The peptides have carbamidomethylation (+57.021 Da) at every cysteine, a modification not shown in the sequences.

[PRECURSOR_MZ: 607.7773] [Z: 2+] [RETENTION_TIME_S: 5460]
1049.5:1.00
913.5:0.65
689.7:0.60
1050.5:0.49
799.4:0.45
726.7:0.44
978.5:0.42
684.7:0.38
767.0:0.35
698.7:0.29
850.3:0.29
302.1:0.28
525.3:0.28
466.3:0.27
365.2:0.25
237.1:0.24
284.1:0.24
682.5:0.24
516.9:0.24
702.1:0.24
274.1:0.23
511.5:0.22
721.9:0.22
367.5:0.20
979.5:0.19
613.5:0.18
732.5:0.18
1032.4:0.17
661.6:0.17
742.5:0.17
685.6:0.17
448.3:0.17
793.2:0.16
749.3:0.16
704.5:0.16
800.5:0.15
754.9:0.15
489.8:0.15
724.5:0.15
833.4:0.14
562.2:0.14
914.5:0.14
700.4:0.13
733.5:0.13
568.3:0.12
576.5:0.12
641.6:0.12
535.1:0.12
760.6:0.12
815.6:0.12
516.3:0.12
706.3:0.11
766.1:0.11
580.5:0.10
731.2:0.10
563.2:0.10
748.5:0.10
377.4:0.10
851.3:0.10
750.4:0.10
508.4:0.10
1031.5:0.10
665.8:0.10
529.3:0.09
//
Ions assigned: y2 +AF at 237.1 | y3 +K at 365.2 | y4 +T at 466.3 | y5 +F at 613.5 | y6 +E at 742.5 | y7 +G at 799.4 | y8 +N at 913.5 | b2 +DW at 302.1 | b6 at 749.3 | b7 +T at 850.3 | b8 +K at 978.5 | b9 +A at 1049.5 | b2-H2O at 284.1 | b6-H2O at 731.2 | b7-NH3 at 833.4 | b9-H2O at 1031.5 | b9-NH3 at 1032.4 | a2 at 274.1 | y4-H2O or y8-H2O++ at 448.3 | b6 iso1 at 750.4 | y7 iso1 at 800.5 | b7 iso1 at 851.3 | y8 iso1 at 914.5 | b8 iso1 at 979.5 | b9 iso1 at 1050.5
Likeliest peptide: DWNGEFTKAF - 0.99
Modifications: none | Explained intensity: 48% | Backbone bonds with an ion: 8 of 9 | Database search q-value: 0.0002 | Protein: Peroxisomal membrane associated protein 20 (pmp20, O14313) | Organism: Schizosaccharomyces pombe | Measured neutral mass: 1213.540 Da

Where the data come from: Sample origin: Schizosaccharomyces pombe OY26. Recorded for this sample: strain: oy26; material: whole cell lysate; extract: in-gel digest with AspN. Proteolysis was carried out with Asp-N. Data were collected with CID fragmentation on LTQ Orbitrap Elite. Fragment tolerance: 0.5 m/z.